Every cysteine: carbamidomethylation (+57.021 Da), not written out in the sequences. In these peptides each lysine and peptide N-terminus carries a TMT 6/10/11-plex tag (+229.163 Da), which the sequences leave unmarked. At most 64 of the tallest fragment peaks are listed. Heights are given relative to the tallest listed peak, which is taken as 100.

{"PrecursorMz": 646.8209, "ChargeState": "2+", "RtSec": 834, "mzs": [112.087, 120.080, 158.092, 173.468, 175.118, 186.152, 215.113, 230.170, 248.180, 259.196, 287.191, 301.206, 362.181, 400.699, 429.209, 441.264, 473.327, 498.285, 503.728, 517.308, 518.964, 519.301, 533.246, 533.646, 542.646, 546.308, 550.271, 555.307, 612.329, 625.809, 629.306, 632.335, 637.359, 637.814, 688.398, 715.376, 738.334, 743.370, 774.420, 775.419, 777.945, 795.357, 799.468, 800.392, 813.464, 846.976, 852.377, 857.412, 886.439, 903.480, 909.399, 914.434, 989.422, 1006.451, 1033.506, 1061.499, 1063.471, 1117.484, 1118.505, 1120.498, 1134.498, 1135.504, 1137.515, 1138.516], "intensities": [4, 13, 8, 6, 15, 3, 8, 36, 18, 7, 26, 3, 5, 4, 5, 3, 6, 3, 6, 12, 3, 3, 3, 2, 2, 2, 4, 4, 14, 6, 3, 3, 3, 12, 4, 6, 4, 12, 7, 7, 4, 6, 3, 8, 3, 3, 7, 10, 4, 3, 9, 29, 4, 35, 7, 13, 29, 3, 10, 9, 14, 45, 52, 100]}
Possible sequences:
1) GPGGGGMGGGFGR [99%]
Molecular formula: C51[13C]4H86N17[15N]O16S
Monoisotopic mass: 1291.6294 Da
Explained intensity: 46%
Cleavages seen: 12 of 12
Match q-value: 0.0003
From protein: ATP-dependent RNA helicase DED1 (CTHT_0065070, G0SG53)
Observed mass: 1291.627 Da
What each peak is: 112.087 is immonium R-NH3 | 120.080 is immonium F | 158.092 is y1-NH3 | 175.118 is y1 | 215.113 is y2-NH3 | 230.170 is tag ion | 259.196 is a1 | 287.191 is b1 | 362.181 is y3-NH3 | 441.264 is b3 | 498.285 is b4 | 503.728 is y12²⁺ | 533.246 is y6-NH3 | 550.271 is y6 | 555.307 is b5 | 612.329 is b6 | 637.814 is precursor-H2O²⁺ | 715.376 is a7 | 738.334 is y8 | 743.370 is b7 | 795.357 is y9 | 800.392 is b8 | 852.377 is y10 | 857.412 is b9 | 886.439 is a10 | 909.399 is y11 | 914.434 is b10 | 989.422 is y12-NH3 | 1006.451 is y12 | 1033.506 is a11 | 1061.499 is b11

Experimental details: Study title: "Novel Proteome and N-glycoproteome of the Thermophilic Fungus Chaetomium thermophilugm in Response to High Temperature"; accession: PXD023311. organism=Thermochaetoides thermophila. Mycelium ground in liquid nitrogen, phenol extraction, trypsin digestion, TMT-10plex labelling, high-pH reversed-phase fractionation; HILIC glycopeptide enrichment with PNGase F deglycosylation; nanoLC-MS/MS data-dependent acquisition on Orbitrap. The peptides result from digestion with trypsin. Mass spectrometer Q Exactive Plus, fragmentation HCD.